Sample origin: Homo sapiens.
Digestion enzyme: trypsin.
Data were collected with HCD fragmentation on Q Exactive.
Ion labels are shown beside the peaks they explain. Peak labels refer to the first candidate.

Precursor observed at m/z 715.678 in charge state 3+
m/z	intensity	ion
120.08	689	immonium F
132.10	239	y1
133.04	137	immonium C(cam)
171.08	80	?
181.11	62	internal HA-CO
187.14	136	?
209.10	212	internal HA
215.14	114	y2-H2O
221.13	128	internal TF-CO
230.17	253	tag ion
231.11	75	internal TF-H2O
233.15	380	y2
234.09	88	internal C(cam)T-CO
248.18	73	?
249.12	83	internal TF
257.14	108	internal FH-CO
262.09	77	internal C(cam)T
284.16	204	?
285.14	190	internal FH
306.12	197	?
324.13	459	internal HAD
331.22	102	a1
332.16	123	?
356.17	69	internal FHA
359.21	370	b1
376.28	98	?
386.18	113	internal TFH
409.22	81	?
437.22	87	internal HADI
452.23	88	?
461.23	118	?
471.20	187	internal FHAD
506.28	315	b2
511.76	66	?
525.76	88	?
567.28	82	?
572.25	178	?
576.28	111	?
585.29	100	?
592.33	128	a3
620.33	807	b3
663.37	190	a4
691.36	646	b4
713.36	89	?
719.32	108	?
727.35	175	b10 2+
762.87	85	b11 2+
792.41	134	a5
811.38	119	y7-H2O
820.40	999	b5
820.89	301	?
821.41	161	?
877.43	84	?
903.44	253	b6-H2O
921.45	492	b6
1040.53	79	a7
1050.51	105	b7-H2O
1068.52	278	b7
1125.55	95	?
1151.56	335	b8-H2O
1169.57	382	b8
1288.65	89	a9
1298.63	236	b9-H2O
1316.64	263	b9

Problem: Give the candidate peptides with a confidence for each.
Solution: (tmt)-EFNAETFTFHADIC(cam)TL
Certainty: 0.99